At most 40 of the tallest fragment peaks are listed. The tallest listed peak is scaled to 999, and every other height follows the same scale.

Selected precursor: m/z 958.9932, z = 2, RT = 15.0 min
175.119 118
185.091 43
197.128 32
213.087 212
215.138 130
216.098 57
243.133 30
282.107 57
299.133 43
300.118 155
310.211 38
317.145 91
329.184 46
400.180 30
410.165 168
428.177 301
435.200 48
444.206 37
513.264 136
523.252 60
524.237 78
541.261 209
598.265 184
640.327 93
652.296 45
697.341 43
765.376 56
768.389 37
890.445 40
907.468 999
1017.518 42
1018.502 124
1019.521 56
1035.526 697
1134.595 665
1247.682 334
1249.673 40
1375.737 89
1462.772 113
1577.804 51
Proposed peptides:
  ELPDSQLVQPLVYMER: 99%
Modified residues: none
Theoretical neutral mass: 1915.9713 Da
Error: +0.3 ppm
Matched intensity: 88%
Bond coverage: 12 of 15
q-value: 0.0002
Ions assigned: y7 at 907.47, y8 at 1035.53, y9 at 1134.60, y10 at 1247.68, int(PDSQ) at 428.18, int(PD) at 213.09, int(PDSQL) at 541.26, y4 at 598.27, int(PDS) at 300.12, a2 at 215.14, y8-17 at 1018.50, y1 at 175.12, y12 at 1462.77, int(PDSQLV) at 640.33, y11 at 1375.74, b5-18 at 524.24, int(PDS-18) at 282.11, int(SQ) at 216.10, b7-18 at 765.38, y13 at 1577.80, y3 at 435.20, int(SQL) at 329.18, b6-18 at 652.30, y5 at 697.34, int(PD-28) at 185.09, y8-18 at 1017.52, y7-17 at 890.45, int(PLV) at 310.21, int(DSQL) at 444.21, b2 at 243.13

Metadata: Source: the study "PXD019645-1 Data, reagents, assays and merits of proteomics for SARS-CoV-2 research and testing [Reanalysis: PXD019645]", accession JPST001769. enzyme=trypsin. Spectra were acquired on Orbitrap Fusion Lumos.